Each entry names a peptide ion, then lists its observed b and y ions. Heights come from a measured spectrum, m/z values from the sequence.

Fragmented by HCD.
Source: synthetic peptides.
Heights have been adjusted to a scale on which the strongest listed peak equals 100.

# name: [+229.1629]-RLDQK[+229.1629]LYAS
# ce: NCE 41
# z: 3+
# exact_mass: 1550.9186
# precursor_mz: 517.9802
#m/z;интенсивность;отнесение
106.050;7;y1
177.087;7;y2
193.639;9;b1²⁺
307.695;100;b3²⁺
340.150;1;y3
371.724;9;b4²⁺
386.271;12;b1
499.355;3;b2
550.353;20;b5²⁺
606.895;12;b6²⁺
614.382;40;b3
688.427;5;b7²⁺
742.441;19;b4
810.492;2;y5
938.551;7;y6

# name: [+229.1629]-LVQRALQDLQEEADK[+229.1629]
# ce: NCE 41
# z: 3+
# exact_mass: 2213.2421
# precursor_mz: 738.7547
#m/z;интенсивность;отнесение
343.254;24;b1
363.745;12;b4²⁺
376.276;81;y1
399.263;3;b5²⁺
442.323;23;b2
455.805;3;b6²⁺
491.303;22;y2
519.835;11;b7²⁺
562.340;28;y3
570.381;12;b3
577.348;100;b8²⁺
633.890;11;b9²⁺
691.382;20;y4
697.919;18;b10²⁺
726.482;4;b4
762.441;13;b11²⁺
797.519;2;b5
820.425;19;y5
826.962;11;b12²⁺
862.481;2;b13²⁺
886.971;1;y13²⁺
910.604;4;b6
919.994;9;b14²⁺
936.505;4;y14²⁺
948.484;7;y6
1038.662;3;b7
1061.568;12;y7
1153.689;18;b8
1176.595;4;y8
1266.773;4;b9
1304.653;2;y9
1394.832;2;b10
1488.774;1;y11
1523.874;2;b11
1652.917;2;b12

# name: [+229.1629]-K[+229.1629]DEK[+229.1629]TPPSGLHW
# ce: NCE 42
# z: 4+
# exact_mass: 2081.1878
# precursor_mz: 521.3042
#m/z;интенсивность;отнесение
205.097;29;y1
294.218;9;b1²⁺
342.156;45;y2
351.731;51;b2²⁺
396.923;14;b4³⁺
416.252;19;b3²⁺
430.606;49;b5³⁺
462.957;11;b6³⁺
495.308;8;b7³⁺
524.318;60;b8³⁺
543.326;100;b9³⁺
581.020;12;b10³⁺
587.428;6;b1
594.881;19;b4²⁺
645.405;29;b5²⁺
693.932;7;b6²⁺
702.455;17;b2
742.458;3;b7²⁺
785.974;15;b8²⁺
814.485;40;b9²⁺
831.498;6;b3

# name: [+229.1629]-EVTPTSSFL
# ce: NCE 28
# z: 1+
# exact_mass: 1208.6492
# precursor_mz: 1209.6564
#m/z;интенсивность;отнесение
359.213;14;b1
458.281;28;b2
559.329;100;b3
651.335;27;y6
752.383;12;y7
757.429;19;b5
844.461;24;b6
851.451;2;y8
931.493;33;b7
1078.562;40;b8

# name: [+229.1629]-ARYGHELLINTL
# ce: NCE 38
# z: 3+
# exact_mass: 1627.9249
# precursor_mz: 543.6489
#m/z;интенсивность;отнесение
132.102;8;y1
233.150;11;y2
301.207;1;b1
407.730;9;b5²⁺
472.251;59;b6²⁺
528.793;94;b7²⁺
585.335;100;b8²⁺
641.877;19;b9²⁺
677.393;2;b4
698.899;26;b10²⁺
943.495;2;b6
1056.579;2;b7
1169.663;2;b8